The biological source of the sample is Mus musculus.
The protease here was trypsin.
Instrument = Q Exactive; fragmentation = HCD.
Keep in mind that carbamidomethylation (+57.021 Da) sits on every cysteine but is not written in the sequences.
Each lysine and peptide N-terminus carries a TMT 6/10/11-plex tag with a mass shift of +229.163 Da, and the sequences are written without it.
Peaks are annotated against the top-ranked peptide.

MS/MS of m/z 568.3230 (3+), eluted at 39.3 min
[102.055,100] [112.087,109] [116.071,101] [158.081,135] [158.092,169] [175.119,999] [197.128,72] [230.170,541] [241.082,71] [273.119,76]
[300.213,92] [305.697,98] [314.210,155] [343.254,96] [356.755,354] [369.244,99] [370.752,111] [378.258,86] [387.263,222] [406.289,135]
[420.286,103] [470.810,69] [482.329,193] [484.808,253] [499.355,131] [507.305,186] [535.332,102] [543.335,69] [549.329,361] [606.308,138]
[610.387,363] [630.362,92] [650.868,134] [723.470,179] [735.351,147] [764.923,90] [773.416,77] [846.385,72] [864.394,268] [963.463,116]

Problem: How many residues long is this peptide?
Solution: 13 residues in total.

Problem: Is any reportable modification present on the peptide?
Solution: No, nothing to report.

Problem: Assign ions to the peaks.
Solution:
* 175.12 = y(1) +R
* 963.46 = y(9)
* 499.36 = b(2) +RI
* 314.21 = b(3)^2 +Q
* 370.75 = b(4)^2 +I
* 420.29 = b(5)^2 +V
* 470.81 = b(6)^2 +T
* 650.87 = b(10)^2
* 764.92 = b(12)^2 +VE
* 158.09 = y(1)-NH3
* 846.39 = y(8)-H2O
* 482.33 = b(2)-NH3
* 610.39 = b(3)-NH3
* 305.70 = b(3)-NH3^2
* 723.47 = b(4)-NH3
* 102.06 = imm E
* 112.09 = imm R-NH3
* 230.17 = cleaved tag

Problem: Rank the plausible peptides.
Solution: RIQIVTDSASVER (fairly confident, 90%)

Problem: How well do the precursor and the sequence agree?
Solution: The calculated m/z is 568.3265, so the error is -6.1 ppm.

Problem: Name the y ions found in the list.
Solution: y1 and y9.

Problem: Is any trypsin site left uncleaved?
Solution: The count is 1, after R1.